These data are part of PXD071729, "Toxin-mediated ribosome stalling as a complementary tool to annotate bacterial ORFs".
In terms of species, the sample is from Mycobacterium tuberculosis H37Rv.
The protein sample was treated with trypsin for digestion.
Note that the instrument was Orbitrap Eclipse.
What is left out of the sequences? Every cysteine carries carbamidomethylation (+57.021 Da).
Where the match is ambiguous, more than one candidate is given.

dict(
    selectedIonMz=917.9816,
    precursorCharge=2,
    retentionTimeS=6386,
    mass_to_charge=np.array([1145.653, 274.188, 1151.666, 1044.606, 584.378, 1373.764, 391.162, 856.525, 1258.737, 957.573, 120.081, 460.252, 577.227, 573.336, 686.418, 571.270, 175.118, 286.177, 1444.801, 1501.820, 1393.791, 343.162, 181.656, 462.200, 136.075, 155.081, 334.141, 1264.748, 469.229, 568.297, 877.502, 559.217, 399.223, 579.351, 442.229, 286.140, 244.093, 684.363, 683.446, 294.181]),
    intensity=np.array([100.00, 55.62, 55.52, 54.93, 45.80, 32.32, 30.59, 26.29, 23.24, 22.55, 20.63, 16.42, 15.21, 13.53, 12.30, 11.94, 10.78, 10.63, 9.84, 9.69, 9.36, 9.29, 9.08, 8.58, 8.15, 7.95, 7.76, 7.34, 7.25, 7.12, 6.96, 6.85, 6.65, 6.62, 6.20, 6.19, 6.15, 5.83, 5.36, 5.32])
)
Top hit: DAFGADITSTGLLIADVR [high, 99%]
Modifications: none | Chemical formula: C80H131N21O28 | Calculated mass: 1833.9472 Da | Cleavages seen: 13 of 17 | Protein match: Conserved protein (Rv2475c, I6Y9E8) | Location: 41-58 | Taxon: Mycobacterium tuberculosis
Matched peaks: 175.118 is y1 +R | 274.188 is y2 +V | 460.252 is y4 +AD | 573.336 is y5 +I | 686.418 is y6 +L | 856.525 is y8 +GL | 957.573 is y9 +T | 1044.606 is y10 +S | 1145.653 is y11 +T | 1258.737 is y12 +I | 1373.764 is y13 +D | 1444.801 is y14 +A | 1501.820 is y15 +G | 334.141 is b3 +DAF | 391.162 is b4 +G | 462.200 is b5 +A | 577.227 is b6 +D | 559.217 is b6-H2O | 244.093 is internal GAD | 399.223 is internal IADV | 120.081 is immonium F
Probably mixed in: GDLGVELPLEEVPLVQK, charge 2, m/z 918.01; its peaks: 286.140 is b3 | 343.162 is b4 | 442.229 is b5 | 571.270 is b6 | 584.378 is y5 | 683.446 is y6 | 1151.666 is y10 | 1264.748 is y11 | 1393.791 is y12